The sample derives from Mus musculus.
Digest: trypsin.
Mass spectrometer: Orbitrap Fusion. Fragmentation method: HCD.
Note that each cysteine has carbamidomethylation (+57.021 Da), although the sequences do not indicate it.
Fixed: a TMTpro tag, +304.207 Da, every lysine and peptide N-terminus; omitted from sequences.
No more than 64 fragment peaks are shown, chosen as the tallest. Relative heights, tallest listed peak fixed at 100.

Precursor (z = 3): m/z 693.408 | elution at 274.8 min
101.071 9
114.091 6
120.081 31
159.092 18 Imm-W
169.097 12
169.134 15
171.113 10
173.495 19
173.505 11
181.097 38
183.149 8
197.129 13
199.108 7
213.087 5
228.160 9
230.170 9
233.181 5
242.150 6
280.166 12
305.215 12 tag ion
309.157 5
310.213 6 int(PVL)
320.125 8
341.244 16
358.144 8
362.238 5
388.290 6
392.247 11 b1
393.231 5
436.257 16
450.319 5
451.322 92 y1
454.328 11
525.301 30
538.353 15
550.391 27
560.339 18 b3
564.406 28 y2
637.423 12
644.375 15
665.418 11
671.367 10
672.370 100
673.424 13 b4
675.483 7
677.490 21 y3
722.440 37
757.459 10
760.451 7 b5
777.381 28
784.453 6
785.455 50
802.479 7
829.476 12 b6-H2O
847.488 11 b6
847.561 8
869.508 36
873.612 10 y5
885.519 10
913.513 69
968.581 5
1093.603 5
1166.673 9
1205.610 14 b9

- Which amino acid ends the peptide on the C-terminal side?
  Lysine, i.e. K.

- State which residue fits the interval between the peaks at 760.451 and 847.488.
  The peaks are 87.037 apart, matching serine (S) with residue mass 87.032.

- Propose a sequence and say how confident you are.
  SPALSSWGDPVLLK (99%)
Apparently also in the isolation window: GYFIQPTVFGDVK (3+), giving b2 525.301, y2 550.391, y3 665.418, b3 672.370, y4 722.440, b4 785.455, y5 869.508, b5 913.513, y6 968.581, y8 1166.673